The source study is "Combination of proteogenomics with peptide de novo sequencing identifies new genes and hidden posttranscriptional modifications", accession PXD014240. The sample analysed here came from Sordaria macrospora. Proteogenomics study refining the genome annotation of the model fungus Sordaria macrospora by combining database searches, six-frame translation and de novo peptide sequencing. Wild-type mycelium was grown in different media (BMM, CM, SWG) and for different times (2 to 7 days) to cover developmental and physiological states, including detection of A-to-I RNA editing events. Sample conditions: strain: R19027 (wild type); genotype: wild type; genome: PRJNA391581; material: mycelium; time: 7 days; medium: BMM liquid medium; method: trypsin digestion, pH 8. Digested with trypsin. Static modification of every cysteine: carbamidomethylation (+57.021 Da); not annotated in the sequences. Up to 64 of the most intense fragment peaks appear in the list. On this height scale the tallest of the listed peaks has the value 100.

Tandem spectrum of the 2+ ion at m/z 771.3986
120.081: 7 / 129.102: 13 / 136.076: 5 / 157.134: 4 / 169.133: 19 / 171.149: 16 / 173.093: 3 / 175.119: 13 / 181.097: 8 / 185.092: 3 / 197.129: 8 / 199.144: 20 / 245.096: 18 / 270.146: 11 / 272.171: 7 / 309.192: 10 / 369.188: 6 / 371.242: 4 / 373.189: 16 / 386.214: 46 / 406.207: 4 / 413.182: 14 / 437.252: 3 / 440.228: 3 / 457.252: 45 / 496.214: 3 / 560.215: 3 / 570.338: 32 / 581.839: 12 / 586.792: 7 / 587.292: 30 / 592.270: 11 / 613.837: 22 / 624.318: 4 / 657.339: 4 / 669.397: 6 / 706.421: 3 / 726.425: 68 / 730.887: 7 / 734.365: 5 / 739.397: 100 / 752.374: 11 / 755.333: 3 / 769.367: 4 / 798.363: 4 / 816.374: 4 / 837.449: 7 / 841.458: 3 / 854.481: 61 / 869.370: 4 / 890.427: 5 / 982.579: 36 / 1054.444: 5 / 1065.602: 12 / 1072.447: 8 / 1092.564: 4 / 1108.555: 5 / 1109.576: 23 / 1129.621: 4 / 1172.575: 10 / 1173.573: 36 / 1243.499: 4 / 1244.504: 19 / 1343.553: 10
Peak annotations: Imm-F (120.081) | y1 (175.119) | internal PM[+15.9949] (245.096) | y3-NH3 (369.188) | internal PM[+15.9949]K (373.189) | y3 (386.214) | b4 (413.182) | y4-NH3 (440.228) | y4 (457.252) | b5 (560.215) | y5 (570.338) | y11-CH4SO²⁺ (581.839) | y11²⁺ (613.837) | b6-CH4SO (624.318) | internal PM[+15.9949]KQGV (657.339) | y7 (726.425) | precursor-CH4SO²⁺ (739.397) | b7-CH4SO (752.374) | b7-H2O (798.363) | b7 (816.374) | y8-NH3 (837.449) | y8 (854.481) | y9 (982.579) | y10 (1129.621)
First choice: [-17.0265]-QGFPM[+15.9949]KQGVIAPNR, high
Formula: C68H108N20O19S
Calculated monoisotopic mass: 1540.7820 Da
Mass error: +0.4 ppm
Matched intensity: 60%
Bond coverage: 9 of 13
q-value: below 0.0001
Protein: 40S ribosomal protein S6 (SMACR_06262, A0A8S8ZJN1)
Protein's organism: Sordaria macrospora
Order not shown by the fragments: Q1-F3, G8-V9, P12-N13